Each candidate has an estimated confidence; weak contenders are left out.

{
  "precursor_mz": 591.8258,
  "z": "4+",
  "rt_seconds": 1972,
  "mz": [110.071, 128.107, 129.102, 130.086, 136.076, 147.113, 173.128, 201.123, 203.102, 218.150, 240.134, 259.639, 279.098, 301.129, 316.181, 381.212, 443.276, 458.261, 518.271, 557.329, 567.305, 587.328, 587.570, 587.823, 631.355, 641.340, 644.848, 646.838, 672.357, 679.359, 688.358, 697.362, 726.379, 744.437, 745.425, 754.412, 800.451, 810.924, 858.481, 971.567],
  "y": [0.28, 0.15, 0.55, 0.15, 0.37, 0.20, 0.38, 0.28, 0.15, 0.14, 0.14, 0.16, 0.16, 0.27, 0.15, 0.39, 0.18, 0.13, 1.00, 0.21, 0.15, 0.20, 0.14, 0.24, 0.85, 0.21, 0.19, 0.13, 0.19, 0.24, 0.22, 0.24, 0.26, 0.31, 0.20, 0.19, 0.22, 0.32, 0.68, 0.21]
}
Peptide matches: {"VTEKVDKIYDTTLNIIHYAK": 0.99}
PTMs: none
Formula: C108H174N26O33
Monoisotopic mass: 2363.2737 Da
Precursor error: +0.2 ppm
Cleavages seen: 17 of 19
Protein match: Glu/Leu/Phe/Val dehydrogenase (CPZ25_019405, A0A4P9CF56)
Protein positions: 305-324
Protein's organism: Eubacterium maltosivorans
Residues the ladder does not order: V1-T2, E3-K4
Labelled peaks:
imm. H	110.071
y1-H2O	129.102
y1-NH3	130.086
imm. Y	136.076
y1	147.113
a2	173.128
b2	201.123
internal-TT	203.102
y2	218.150
y4 2+	259.639
internal-YD	279.098
internal-HY	301.129
y5 2+	316.181
y3	381.212
b4	458.261
y4	518.271
b5	557.329
y10 2+	587.328
parent-NH3 4+	587.570
parent-NH3 4+ isotope	587.823
y5	631.355
y11 2+	644.848
b11 2+	646.838
b6	672.357
b12-H2O 2+	688.358
b12 2+	697.362
y12 2+	726.379
y6	744.437
b7	800.451
b14 2+	810.924
y7	858.481
y8	971.567

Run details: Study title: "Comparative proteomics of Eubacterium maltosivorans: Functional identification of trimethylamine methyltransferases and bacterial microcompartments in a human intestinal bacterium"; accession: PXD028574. Sample origin: Eubacterium maltosivorans. Recorded for this sample: material: cells; medium: basal medium with 2.5 g/L peptone and 2.5 g/L yeast extract; treatment: carnitine; dose: 20 mM; time: late exponential phase. Proteins were cut into peptides with trypsin. Tandem mass spectra were obtained on Orbitrap Exploris 480 by means of HCD fragmentation.